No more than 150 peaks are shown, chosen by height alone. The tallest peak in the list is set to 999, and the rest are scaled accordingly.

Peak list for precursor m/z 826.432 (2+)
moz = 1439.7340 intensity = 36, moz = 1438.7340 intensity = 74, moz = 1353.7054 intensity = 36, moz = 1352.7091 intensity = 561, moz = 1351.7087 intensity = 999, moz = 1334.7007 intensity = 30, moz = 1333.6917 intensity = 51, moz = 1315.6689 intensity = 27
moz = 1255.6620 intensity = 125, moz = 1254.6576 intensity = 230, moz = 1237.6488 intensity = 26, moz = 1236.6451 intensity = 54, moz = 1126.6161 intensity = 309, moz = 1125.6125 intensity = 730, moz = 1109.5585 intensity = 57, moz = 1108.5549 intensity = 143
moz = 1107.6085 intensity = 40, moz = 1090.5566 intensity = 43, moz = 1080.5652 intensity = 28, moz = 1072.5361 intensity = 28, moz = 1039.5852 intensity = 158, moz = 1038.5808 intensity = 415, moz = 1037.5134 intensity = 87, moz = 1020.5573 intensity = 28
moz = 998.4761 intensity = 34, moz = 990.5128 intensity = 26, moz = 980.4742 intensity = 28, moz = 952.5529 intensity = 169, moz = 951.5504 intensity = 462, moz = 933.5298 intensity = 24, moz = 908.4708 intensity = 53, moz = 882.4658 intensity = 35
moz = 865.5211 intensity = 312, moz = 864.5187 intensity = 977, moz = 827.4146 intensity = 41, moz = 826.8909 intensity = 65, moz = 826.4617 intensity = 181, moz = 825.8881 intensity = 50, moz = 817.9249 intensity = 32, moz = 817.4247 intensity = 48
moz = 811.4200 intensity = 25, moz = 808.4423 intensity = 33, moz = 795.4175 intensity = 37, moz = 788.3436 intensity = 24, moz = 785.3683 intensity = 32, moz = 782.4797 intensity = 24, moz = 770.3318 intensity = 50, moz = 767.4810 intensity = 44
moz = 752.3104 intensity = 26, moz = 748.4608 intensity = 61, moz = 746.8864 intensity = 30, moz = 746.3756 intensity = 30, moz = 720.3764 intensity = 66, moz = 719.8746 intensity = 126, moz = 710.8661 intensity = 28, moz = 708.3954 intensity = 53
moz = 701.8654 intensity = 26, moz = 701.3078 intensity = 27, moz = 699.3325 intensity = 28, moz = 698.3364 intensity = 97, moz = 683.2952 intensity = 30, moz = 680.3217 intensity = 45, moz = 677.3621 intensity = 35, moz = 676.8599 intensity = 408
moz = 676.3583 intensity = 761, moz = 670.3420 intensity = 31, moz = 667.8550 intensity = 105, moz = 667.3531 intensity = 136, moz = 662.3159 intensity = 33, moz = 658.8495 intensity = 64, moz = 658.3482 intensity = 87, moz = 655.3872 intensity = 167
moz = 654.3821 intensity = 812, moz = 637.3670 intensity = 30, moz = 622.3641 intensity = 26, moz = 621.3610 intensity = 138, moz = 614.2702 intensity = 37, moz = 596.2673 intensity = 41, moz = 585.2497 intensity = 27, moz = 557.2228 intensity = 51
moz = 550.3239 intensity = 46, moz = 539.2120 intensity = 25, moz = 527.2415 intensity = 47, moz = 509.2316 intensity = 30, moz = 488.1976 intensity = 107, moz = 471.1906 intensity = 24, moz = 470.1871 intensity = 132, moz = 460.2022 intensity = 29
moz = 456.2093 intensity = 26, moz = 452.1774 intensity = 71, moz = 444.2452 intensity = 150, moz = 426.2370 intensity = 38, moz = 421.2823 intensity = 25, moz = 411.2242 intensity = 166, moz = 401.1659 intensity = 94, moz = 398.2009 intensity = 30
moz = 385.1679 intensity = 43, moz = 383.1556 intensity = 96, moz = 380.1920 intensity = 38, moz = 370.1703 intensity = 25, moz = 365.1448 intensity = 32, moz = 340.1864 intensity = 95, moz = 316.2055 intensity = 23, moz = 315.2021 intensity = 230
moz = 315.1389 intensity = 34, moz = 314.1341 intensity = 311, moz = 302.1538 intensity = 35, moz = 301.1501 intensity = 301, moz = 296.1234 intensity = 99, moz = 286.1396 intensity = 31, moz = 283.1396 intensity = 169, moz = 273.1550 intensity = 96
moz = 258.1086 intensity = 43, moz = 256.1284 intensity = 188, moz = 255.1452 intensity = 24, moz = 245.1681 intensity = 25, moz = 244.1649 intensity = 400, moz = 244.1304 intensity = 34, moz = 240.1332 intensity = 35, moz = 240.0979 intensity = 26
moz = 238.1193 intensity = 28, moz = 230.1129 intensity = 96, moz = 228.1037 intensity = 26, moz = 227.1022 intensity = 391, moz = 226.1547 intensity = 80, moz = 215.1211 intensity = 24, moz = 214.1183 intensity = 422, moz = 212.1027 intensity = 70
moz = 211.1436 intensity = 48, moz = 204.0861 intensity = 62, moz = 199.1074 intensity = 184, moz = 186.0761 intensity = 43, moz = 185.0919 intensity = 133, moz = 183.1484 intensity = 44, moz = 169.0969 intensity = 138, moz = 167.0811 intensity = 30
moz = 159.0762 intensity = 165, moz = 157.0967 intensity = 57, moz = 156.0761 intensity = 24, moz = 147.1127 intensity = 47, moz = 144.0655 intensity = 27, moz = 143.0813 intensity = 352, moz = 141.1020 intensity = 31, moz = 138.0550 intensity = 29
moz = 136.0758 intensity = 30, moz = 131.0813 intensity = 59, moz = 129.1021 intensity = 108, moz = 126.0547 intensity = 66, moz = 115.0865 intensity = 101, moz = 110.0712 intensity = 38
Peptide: AAASPESSSPLPIEAPK 0.99
Formula: C72H118N18O26 | Monoisotopic mass: 1650.8465 Da | Explained intensity: 84% | Bonds covered: 13 of 16 | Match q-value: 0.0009 | Observed mass: 1650.849 Da
Peak labels:
- y1 +K, 147.1127
- y2 +P, 244.1649
- y3 +A, 315.2021
- y4 +E, 444.2452
- y6 +PI, 654.3821
- y8 +PL, 864.5187
- y9 +S, 951.5504
- y10 +S, 1038.5808
- y11 +S, 1125.6125
- y12 +E, 1254.6576
- y13 +P, 1351.7087
- y13^2+, 676.3583
- y14 +S, 1438.7340
- y14^2+, 719.8746
- b2 +AA, 143.0813
- b3 +A, 214.1183
- b4 +S, 301.1501
- b5 +P, 398.2009
- b6 +E, 527.2415
- b8 +SS, 701.3078
- b9 +S, 788.3436
- b11 +PL, 998.4761
- y1-H2O, 129.1021
- y2-H2O, 226.1547
- y4-H2O, 426.2370
- y11-H2O, 1107.6085
- y12-H2O, 1236.6451
- y13-H2O, 1333.6917
- y13-H2O^2+, 667.3531
- y14-H2O^2+, 710.8661
- y15-NH3^2+, 746.8864
- b4-H2O, 283.1396
- b5-H2O, 380.1920
- b6-H2O, 509.2316
- b7-H2O, 596.2673
- b8-H2O, 683.2952
- b9-H2O, 770.3318
- b11-H2O, 980.4742
- a2, 115.0865
- a4, 273.1550
- p-H2O^2+, 817.4247
- internal AS-CO, 131.0813
- internal AP-CO, 141.1020
- internal SP-CO, 157.0967
- internal AS, 159.0762
- internal SP-H2O, 167.0811
- internal AP, 169.0969
- internal PL-CO, 183.1484
- internal SP, 185.0919
- internal PE-CO, 199.1074
- internal PL, 211.1436
- internal AAS-H2O, 212.1027
- internal PE, 227.1022
- internal AAS, 230.1129
- internal ASP-H2O, 238.1193
- internal ASP, 256.1284
- internal SPE-H2O, 296.1234
- internal SPE, 314.1341
- internal PIE, 340.1864
- internal ASPE, 385.1679
- internal SPES, 401.1659
- internal PIEA, 411.2242
- internal PLPI, 421.2823
- internal PESSS, 488.1976
- internal PLPIE, 550.3239
- internal PESSSP, 585.2497
- internal PLPIEA, 621.3610
- b3 iso1, 215.1211
- internal PE iso1, 228.1037
- y2 iso1, 245.1681
- b4 iso1, 302.1538
- internal SPE iso1, 315.1389
- y3 iso1, 316.2055
- internal PLPIEA iso1, 622.3641
- y6 iso1, 655.3872
- y13-H2O^2+ iso1, 667.8550
- y13^2+ iso1, 676.8599
- y13^2+ iso2, 677.3621
- y14^2+ iso1, 720.3764
- p-H2O^2+ iso1, 817.9249
- y8 iso1, 865.5211
- y9 iso1, 952.5529
- y10 iso1, 1039.5852
- y11 iso1, 1126.6161
- y12-H2O iso1, 1237.6488
- y12 iso1, 1255.6620
- y13-H2O iso1, 1334.7007
- y13 iso1, 1352.7091
- y13 iso2, 1353.7054
- y14 iso1, 1439.7340

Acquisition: Sample origin: Diaphorina citri. Proteolytic digestion was not part of the sample preparation. Which instrument? Orbitrap Fusion Lumos.